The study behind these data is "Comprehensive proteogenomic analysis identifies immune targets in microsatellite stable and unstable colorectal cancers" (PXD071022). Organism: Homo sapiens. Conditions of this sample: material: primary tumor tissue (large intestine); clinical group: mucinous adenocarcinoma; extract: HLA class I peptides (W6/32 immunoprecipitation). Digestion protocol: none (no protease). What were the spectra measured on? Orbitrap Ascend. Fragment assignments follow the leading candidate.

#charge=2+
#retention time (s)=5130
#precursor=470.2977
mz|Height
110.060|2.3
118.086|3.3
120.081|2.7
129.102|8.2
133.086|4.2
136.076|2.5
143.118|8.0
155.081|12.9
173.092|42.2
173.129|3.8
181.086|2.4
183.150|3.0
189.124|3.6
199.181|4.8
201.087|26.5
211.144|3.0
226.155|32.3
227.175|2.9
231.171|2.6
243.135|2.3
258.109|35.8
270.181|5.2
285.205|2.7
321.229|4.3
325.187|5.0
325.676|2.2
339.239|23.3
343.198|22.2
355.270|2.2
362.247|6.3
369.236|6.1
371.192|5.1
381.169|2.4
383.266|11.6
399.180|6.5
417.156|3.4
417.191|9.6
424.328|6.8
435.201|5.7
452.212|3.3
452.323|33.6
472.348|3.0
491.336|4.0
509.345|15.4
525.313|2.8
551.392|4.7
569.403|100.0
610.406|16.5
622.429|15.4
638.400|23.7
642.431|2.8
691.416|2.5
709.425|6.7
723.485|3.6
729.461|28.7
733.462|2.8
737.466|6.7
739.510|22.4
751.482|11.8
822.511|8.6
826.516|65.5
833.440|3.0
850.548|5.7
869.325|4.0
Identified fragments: y1 (118.086), y2 (231.171), y4 (472.348), y5 (569.403), y5++ (285.205), y7 (739.510), b2 (201.087), b3 (258.109), b4 (371.192), b7 (709.425), b8 (822.511), y8-H2O (850.548), b7-H2O (691.416), a2 (173.092), a4 (343.198), internal IPK (339.239), internal KLL (355.270), internal IPKL (452.323)
Peptide call: AEGIPKLLV
ID confidence: 0.99
Modified residues: none; Elemental formula: C44H78N10O12; Calculated mass: 938.5801 Da; Share of listed intensity explained: 47%; Bond coverage: 6 of 8; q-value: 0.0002; From protein: Collagen alpha-3(VI) chain (COL6A3, P12111); Residues: 546-554; Taxon: Homo sapiens; Measured neutral mass: 938.581 Da; Residues the ladder does not order: A1-E2, K6-L7
Probable second peptide in the scan: LPSLRAIVA/2 at m/z 470.30, with y2 (189.124), b2 (211.144), b6 (638.400), y6 (642.431), y7 (729.461), b7 (751.482), y8 (826.516)